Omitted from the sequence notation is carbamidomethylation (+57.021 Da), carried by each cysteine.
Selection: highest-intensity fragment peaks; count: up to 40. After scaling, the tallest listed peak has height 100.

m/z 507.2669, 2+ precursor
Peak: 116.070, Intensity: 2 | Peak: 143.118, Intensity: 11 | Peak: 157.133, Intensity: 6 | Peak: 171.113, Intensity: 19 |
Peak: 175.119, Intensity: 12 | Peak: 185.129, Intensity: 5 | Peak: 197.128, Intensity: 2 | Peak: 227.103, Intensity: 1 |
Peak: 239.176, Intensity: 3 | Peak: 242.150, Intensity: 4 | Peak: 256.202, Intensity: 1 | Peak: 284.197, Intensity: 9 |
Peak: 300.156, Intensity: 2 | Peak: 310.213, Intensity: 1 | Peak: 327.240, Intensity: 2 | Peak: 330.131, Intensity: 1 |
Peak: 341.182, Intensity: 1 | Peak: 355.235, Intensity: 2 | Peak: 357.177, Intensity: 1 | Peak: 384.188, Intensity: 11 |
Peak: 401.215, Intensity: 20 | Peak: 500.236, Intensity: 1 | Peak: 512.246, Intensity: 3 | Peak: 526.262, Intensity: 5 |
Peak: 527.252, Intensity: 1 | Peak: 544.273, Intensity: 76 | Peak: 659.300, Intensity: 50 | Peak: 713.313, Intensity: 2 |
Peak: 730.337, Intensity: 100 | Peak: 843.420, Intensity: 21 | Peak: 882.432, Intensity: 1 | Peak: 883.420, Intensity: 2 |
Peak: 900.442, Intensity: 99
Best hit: IGIADE[Methyl]PER
Reliability: 0.90
Elemental formula: C43H72N12O16
Bond coverage: 7 of 8
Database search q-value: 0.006
From protein: Hypothetical lipoprotein (Fjoh_0248, A5FND4)
Position in protein: 89-97
Protein's organism: Flavobacterium johnsoniae
Neutral mass: 1012.519 Da
Residues whose order the peaks leave open: P7-E8
Fragment ions: 730.34 [y(6)]; 900.44 [y(8)]; 544.27 [y(4)]; 659.30 [y(5)]; 843.42 [y(7)]; 401.22 [y(3)]; 171.11 [b(2)]; 175.12 [y(1)]; 384.19 [y(3)-17]; 143.12 [a(2)]; 284.20 [b(3)]; 157.13 [int IA-28]; 526.26 [y(4)-18]; 185.13 [int IA]; 242.15 [int GIA]; 300.16 [int IAD]; 883.42 [y(8)-17]; 713.31 [y(6)-17]; 327.24 [a(4)]; 355.24 [b(4)]; 357.18 [int GIAD]; 227.10 [int PE]; 330.13 [int ADE[Methyl]]; 882.43 [y(8)-18]; 527.25 [y(4)-17]; 256.20 [a(3)]

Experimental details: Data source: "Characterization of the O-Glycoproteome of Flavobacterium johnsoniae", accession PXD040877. Species: Flavobacterium johnsoniae UW101. Sample conditions: strain: UW101; extract: SDS-PAGE gel bands, trypsin digest. Proteolysis: trypsin. Instrument = Orbitrap Fusion Lumos.